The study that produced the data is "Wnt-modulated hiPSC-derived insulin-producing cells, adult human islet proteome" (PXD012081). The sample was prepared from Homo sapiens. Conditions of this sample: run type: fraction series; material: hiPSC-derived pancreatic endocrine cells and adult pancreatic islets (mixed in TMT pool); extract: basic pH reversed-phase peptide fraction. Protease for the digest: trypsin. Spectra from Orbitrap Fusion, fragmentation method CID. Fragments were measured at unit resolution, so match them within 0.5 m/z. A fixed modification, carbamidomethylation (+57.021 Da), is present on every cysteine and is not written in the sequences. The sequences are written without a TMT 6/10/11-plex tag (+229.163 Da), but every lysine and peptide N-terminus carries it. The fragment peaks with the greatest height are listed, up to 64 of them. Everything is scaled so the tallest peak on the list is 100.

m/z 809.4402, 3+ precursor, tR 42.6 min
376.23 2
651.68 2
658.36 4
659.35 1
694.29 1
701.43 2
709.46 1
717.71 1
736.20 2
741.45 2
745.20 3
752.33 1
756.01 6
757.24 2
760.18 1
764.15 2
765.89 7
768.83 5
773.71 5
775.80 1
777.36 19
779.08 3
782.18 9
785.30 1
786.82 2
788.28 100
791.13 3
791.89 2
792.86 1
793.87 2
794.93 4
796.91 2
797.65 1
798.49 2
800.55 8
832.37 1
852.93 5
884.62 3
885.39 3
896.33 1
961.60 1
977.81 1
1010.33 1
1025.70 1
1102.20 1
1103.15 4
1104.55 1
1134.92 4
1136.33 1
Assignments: 658.36 (b4), 659.35 (b4 isotope), 701.43 (b9++), 765.89 (b10++), 788.28 (a6)
Leading candidate: LEADGTEKVEGSM(ox)TQK, probability 0.90
Molecular formula: C94[13C]12H179N22[15N]3O36S
Calculated mass: 2425.2979 Da
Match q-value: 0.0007
Source protein: Exocyst complex component 2 (EXOC2, Q96KP1)
Residues: 226-241
Protein's organism: Homo sapiens
Observed mass: 2425.299 Da
Stretches of unproven order: L1-D4, G5-V9, G11-K16